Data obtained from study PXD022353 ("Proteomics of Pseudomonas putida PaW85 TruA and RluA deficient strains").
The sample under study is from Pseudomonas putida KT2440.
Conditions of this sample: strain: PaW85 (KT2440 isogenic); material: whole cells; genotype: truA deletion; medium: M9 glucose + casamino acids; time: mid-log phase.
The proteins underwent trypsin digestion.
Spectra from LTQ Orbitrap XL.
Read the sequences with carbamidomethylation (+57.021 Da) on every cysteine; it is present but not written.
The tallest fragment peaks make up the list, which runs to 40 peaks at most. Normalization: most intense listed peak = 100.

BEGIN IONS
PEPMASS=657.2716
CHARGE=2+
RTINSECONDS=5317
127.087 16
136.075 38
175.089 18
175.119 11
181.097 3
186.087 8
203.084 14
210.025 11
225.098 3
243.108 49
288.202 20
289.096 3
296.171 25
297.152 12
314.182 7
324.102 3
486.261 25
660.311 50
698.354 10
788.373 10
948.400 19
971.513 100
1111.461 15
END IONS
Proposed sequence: AMYCQPCDLR, probability 0.90
Modifications: only the fixed ones
Mass error: -5.8 ppm
Bonds covered: 6 of 9
Source protein: NAD-capped RNA hydrolase NudC (nudC, Q88FQ8)
Neutral mass: 1312.529 Da
Annotation: Imm-Y (136.08) | a2 (175.09) | y1 (175.12) | b2 (203.08) | y2 (288.20) | CQ internal (289.10) | YC internal (324.10) | y5 (660.31) | y6 (788.37) | y7 (948.40) | y8 (1111.46)